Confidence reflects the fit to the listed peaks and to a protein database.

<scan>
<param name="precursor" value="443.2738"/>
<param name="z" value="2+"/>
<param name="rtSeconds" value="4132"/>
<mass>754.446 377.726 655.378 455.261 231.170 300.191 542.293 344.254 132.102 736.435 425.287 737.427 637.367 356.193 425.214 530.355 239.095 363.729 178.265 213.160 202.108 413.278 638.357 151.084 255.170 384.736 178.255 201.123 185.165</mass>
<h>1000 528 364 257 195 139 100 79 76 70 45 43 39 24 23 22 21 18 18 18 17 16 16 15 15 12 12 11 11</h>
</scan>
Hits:
1. VQQVSLVI - probable
Chemical formula: C40H72N10O12 | Precursor error: -0.1 ppm | Matched intensity: 76% | Bond coverage: 5 of 7 | Order not fixed by the main ion series: V1-Q3
Peaks accounted for: 754.446 b7+, 655.378 b6+, 455.261 b4+, 231.170 y2+, 300.191 internal VSL, 542.293 b5+, 344.254 y3+, 132.102 y1+, 736.435 b7-H2O+, 637.367 b6-H2O+, 356.193 b3+, 530.355 y5+, 213.160 y2-H2O+, 413.278 y4-H2O+, 638.357 b6-NH3+, 201.123 internal SL

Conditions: The sample is from Homo sapiens. Sample details: material: brain tumor tissue; clinical group: medulloblastoma; extract: HLA class I immunoprecipitation (W6/32). The peptides were not produced by a protease digestion step. MS/MS on Orbitrap Fusion Lumos, fragmentation by CID.